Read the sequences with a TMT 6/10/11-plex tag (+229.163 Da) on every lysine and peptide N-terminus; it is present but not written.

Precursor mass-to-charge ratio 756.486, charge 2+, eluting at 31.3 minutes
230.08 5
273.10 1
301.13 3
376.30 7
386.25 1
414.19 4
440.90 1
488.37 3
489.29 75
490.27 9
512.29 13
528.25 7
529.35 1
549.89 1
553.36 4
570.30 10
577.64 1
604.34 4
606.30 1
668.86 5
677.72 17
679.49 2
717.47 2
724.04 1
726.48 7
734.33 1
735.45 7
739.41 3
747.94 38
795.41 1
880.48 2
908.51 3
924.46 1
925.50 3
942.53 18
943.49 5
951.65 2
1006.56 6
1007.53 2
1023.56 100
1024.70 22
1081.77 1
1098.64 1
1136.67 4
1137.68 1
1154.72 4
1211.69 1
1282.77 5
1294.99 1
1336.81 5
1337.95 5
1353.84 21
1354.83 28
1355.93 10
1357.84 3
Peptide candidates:
- AIRPQIDLK: near certain, 99%
Formula: C63[13C]8H124N16[15N]2O17; Calculated mass: 1510.9601 Da; From protein: DNA-dependent protein kinase catalytic subunit (PRKDC, P78527); Residues: 255-263
Annotated peaks:
301.13: b1
376.30: y1
386.25: a2
489.29: y2
490.27: y2 13C
512.29: b7++
553.36: b3-NH3
570.30: b3
604.34: y3
795.41: b5
908.51: b6
925.50: y6-NH3
942.53: y6
943.49: y6 13C
1006.56: b7-NH3
1007.53: b7-NH3 13C
1023.56: b7
1024.70: b7 13C
1136.67: b8
1137.68: b8 13C

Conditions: Biological source: Homo sapiens. The sample: material: nuclear lysate; extract: streptavidin enrichment of biotin-tagged chromatin proteins. The enzyme used for digestion was trypsin. Instrument: LTQ Orbitrap; fragmentation: CID. Fragment m/z values are accurate only to about 0.5.